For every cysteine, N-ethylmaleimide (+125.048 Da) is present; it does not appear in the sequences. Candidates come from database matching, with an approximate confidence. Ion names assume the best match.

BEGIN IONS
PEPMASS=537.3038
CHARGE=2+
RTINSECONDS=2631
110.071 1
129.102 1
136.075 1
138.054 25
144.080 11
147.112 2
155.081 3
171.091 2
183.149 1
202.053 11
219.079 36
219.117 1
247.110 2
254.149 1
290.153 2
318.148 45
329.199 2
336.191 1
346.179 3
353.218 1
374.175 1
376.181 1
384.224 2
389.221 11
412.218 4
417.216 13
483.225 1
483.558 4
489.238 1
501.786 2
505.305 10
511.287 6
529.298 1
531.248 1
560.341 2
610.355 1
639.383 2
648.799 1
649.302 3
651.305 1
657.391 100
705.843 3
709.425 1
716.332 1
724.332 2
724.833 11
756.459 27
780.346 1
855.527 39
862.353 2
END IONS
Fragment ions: [(147.112, "y1"), (560.341, "y6"), (657.391, "y7"), (329.199, "y7++"), (756.459, "y8"), (855.527, "y9"), (501.786, "y10++"), (219.079, "b2"), (318.148, "b3"), (417.216, "b4"), (129.102, "y1-H2O"), (639.383, "y7-H2O"), (155.081, "b2-CH4SO"), (254.149, "b3-CH4SO"), (353.218, "b4-CH4SO"), (290.153, "a3"), (389.221, "a4"), (505.305, "precursor-CH4SO++"), (219.117, "int M(+15.99)V-CO"), (247.110, "int M(+15.99)V"), (346.179, "int M(+15.99)VV"), (412.218, "int PGSGL"), (511.287, "int PGSGLV")]
Top hit: AM(+15.99)VVPGSGLVK, very high
Molecular formula: C47H84N12O14S
Calculated monoisotopic mass: 1072.5951 Da
Mass error: -1.9 ppm
Intensity explained: 77%
Bonds covered: 6 of 10
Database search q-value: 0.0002
Neutral mass: 1072.593 Da

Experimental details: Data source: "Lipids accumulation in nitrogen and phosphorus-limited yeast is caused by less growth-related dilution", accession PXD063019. Species in the dataset: Yarrowia lipolytica and Rhodotorula toruloides. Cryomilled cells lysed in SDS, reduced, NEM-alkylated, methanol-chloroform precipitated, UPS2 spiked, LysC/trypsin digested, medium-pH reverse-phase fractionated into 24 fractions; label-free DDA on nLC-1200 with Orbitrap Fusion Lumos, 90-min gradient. Sample details: strain: IFO0880; material: cells; method: label-free data-dependent acquisition, Orbitrap Fusion Lumos. The enzyme used for digestion was trypsin. Peptide fragmentation: HCD.